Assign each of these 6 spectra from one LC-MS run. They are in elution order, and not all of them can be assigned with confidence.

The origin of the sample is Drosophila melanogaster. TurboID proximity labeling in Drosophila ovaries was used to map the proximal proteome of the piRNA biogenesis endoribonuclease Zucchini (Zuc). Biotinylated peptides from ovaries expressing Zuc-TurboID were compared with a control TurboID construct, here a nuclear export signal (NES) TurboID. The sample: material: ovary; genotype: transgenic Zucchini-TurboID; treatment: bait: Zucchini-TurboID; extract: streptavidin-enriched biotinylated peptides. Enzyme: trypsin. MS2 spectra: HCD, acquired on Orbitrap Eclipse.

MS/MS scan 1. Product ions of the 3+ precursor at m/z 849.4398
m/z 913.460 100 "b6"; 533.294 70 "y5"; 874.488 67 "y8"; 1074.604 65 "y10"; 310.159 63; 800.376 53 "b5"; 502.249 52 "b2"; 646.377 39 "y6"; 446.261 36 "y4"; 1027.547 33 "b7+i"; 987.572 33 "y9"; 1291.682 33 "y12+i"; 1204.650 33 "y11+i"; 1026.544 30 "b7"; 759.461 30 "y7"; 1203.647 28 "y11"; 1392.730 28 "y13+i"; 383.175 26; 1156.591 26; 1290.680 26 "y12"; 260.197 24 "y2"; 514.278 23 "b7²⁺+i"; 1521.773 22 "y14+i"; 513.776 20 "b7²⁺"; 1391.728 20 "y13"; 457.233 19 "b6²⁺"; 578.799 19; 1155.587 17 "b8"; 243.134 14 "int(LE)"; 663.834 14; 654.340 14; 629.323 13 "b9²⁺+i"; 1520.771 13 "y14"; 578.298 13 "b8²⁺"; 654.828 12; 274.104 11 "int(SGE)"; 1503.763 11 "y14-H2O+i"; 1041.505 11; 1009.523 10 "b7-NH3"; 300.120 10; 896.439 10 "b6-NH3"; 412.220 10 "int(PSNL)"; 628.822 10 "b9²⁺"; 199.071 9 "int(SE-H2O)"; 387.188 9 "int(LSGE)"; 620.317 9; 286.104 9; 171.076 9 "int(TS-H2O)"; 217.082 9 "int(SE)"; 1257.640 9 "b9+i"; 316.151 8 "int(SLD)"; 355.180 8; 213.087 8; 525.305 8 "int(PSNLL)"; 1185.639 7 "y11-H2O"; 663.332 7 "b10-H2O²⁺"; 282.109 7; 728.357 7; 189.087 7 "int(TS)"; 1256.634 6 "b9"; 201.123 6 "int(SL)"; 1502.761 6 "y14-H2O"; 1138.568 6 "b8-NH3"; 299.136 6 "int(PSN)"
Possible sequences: {"FK(+226.08)PSNLLETSESLDLLSGEIK": "80%"}

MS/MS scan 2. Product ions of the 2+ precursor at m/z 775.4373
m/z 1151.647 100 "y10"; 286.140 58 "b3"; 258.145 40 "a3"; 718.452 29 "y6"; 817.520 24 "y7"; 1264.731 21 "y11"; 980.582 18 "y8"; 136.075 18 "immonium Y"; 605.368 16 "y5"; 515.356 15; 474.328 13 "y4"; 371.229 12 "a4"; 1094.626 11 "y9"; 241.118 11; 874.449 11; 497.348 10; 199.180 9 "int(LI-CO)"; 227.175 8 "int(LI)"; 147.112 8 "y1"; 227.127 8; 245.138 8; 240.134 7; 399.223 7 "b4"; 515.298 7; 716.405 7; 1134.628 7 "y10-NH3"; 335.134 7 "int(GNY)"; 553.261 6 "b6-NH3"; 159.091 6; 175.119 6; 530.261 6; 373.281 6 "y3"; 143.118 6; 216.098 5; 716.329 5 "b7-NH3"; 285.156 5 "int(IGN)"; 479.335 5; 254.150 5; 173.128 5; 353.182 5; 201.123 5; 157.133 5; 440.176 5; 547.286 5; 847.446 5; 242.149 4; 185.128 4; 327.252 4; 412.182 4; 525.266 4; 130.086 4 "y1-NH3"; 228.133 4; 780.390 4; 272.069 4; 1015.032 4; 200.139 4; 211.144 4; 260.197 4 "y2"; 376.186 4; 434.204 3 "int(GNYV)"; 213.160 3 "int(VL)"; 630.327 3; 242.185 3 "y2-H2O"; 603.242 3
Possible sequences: {"N(+0.98)GLIGNYVLMTLLK": "90%"}
Mass error: +1.0 ppm

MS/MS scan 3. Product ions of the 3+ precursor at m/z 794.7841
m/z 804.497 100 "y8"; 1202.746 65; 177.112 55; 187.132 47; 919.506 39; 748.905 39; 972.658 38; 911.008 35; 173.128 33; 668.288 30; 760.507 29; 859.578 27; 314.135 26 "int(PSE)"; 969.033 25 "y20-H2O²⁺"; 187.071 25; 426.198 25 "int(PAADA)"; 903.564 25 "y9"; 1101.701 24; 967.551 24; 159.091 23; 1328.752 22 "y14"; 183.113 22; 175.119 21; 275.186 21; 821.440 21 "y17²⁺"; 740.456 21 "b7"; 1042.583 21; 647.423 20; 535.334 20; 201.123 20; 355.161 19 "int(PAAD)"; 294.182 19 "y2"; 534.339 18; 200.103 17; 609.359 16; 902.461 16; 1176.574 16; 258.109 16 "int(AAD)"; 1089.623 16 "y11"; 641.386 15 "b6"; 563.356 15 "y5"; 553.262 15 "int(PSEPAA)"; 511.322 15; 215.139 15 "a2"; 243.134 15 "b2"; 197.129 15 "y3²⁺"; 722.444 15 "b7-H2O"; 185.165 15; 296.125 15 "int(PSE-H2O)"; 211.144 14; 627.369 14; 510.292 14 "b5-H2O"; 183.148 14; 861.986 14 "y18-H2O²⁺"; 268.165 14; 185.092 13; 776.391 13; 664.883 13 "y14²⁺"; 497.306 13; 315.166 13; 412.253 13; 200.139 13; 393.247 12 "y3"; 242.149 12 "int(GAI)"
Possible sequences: {"IELATLVPSEPAADAVGAIAVVFK isolated at M+1": "90%"}

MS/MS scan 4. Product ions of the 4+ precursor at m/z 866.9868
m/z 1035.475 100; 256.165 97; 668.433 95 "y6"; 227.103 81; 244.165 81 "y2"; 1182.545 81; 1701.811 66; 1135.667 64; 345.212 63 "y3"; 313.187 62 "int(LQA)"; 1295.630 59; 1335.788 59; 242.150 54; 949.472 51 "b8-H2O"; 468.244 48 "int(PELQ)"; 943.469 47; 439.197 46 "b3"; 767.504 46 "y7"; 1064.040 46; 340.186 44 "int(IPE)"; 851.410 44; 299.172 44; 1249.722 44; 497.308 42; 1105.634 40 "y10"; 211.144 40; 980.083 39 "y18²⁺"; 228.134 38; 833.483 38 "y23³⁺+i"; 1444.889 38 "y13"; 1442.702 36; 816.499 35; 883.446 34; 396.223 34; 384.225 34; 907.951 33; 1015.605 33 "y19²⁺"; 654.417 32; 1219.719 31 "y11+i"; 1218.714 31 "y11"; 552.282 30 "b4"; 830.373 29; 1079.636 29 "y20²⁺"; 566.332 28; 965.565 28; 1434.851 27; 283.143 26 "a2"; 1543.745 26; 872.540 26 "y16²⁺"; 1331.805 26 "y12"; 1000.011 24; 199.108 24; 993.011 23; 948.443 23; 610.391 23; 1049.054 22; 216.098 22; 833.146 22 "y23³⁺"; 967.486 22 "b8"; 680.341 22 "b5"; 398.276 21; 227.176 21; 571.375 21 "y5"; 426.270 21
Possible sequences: {"YFQLQSSIPELQASQLSVLLLNSHVPLITPK isolated at M+1": "99%"}

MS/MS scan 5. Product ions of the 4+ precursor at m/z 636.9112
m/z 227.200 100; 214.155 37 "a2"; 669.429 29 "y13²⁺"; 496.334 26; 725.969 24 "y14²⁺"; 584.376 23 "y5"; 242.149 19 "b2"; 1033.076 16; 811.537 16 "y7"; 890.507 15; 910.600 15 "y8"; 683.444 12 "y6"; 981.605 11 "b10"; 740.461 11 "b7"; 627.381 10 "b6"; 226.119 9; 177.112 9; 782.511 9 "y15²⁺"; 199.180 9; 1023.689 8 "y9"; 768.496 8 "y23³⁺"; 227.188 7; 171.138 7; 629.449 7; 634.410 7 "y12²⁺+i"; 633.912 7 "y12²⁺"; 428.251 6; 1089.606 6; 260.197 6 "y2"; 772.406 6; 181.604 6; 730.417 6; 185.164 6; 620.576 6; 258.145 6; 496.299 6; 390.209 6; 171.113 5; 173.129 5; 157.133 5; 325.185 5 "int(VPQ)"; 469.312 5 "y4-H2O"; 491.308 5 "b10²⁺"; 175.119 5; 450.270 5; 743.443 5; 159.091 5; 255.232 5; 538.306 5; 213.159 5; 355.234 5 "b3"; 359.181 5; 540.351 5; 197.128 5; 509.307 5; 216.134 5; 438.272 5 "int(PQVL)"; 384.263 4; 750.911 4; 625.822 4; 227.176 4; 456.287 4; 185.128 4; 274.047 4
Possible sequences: {"(+57.02)-ALLSKGLGLAIIAGSVLVKVPQVLK": "70%"}

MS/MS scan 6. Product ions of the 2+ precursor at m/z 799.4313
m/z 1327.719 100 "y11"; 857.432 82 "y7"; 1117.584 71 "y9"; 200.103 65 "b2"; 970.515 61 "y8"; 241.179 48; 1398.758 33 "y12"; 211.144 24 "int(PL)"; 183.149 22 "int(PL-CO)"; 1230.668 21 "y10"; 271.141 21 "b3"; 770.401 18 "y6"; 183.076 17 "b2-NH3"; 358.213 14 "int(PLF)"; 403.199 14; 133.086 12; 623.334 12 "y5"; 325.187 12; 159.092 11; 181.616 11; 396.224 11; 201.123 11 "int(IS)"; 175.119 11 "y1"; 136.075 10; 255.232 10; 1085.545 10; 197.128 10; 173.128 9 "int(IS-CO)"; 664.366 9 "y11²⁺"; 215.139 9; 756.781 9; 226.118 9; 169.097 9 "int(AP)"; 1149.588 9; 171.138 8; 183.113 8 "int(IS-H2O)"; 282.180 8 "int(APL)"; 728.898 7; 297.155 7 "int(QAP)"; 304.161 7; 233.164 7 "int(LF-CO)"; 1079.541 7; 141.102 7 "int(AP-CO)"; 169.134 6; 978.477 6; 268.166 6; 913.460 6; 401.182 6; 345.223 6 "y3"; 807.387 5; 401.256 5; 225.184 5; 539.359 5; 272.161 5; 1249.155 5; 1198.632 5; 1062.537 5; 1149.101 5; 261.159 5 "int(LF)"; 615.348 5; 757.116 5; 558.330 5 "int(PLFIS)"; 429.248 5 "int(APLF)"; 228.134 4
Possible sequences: {"AQAPLFISFFMGLR": "99%"}
Mass error: -0.4 ppm